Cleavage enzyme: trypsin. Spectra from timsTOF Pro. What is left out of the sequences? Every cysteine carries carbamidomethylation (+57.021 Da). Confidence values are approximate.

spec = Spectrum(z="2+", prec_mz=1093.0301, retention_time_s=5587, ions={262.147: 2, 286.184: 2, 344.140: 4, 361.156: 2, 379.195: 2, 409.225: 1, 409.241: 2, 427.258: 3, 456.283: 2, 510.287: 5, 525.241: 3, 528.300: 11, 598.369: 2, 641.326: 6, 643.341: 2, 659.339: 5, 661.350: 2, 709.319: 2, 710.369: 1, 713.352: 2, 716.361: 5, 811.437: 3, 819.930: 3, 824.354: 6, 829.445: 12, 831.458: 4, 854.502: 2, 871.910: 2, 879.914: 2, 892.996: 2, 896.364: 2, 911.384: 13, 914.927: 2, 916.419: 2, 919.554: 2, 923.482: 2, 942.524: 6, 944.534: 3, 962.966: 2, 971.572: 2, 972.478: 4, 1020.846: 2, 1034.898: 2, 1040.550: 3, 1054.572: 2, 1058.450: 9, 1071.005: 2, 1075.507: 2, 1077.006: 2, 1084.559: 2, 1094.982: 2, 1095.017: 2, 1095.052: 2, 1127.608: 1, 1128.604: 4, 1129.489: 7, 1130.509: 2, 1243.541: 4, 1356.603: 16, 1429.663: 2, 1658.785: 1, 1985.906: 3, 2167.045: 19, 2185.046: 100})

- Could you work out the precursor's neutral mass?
  The calculation (m/z − 1.00728) × 2 returns 2184.046 Da.

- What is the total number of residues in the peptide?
  20 amino acid residues.

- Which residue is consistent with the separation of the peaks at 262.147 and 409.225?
  gap=147.078; residue=phenylalanine (F); residue mass=147.068

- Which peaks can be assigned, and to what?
  262.147 y2
409.225 y3
709.319 y6
824.354 y7
911.384 y8
1058.450 y9
1129.489 y10
1243.541 y11
1356.603 y12
879.914 y16^2
427.258 b4
528.300 b5
659.339 b6
716.361 b7
829.445 b8
942.524 b9
1127.608 b11
962.966 y18-H2O^2
409.241 b4-H2O
510.287 b5-H2O
641.326 b6-H2O
811.437 b8-H2O
2185.046 p
361.156 int. ATMG

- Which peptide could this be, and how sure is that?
  EILATMGIINAFSDNADFSR (confidence 99%)

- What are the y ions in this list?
  y2, y3, y6, y7, y8, y9, y10, y11, y12 and y16.

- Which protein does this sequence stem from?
  Serpin domain-containing protein (AOXY_G33966, A0AAD8FSI5, Acipenser oxyrinchus), residues 325 to 344; number of other genes with the same peptide: 1.